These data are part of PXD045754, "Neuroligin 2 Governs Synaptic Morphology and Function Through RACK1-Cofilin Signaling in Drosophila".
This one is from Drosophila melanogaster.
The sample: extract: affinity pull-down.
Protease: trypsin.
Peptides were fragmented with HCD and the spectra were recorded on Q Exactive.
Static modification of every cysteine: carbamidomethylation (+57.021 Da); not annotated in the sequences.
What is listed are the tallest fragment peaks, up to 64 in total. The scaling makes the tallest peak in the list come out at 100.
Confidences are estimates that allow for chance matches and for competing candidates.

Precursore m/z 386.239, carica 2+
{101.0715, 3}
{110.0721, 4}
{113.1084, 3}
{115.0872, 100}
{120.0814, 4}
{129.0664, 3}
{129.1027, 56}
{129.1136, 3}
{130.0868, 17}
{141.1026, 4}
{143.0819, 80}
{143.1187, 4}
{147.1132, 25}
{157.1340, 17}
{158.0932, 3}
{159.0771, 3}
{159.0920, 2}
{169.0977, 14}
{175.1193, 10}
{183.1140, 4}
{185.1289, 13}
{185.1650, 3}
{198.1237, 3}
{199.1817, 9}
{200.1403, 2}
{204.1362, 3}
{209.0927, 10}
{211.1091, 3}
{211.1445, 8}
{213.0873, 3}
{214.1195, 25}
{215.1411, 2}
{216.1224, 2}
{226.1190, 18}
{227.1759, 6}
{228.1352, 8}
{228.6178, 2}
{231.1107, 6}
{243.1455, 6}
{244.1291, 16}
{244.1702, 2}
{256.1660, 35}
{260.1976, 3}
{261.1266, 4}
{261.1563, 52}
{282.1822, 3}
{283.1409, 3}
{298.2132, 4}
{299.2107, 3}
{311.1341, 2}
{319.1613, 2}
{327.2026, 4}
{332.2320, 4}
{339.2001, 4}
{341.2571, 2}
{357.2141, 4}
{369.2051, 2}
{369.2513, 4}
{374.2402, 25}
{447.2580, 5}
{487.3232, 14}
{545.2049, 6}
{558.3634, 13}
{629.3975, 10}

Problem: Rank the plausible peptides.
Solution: AAAALLNK, very high, 99%

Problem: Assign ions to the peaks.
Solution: 115.09 is a2; 129.10 is y1-H2O; 130.09 is y1-NH3; 143.08 is b2; 147.11 is y1; 157.13 is AL-CO internal; 185.13 is AL internal; 199.18 is LL-CO internal; 200.14 is LN-CO internal; 214.12 is b3; 227.18 is LL internal; 228.14 is LN internal; 243.15 is y2-H2O; 244.13 is y2-NH3; 256.17 is AAL internal; 261.16 is y2; 298.21 is ALL internal; 327.20 is AAAL internal; 357.21 is y3-NH3; 369.25 is AALL internal; 374.24 is y3; 487.32 is y4; 558.36 is y5; 629.40 is y6

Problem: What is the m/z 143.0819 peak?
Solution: The ion at m/z 143.0819 is b2, corresponding to the first 2 residues (AA), charge 1+.

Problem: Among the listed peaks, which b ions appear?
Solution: b2 and b3.

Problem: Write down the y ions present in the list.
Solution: y1, y2, y3, y4, y5 and y6.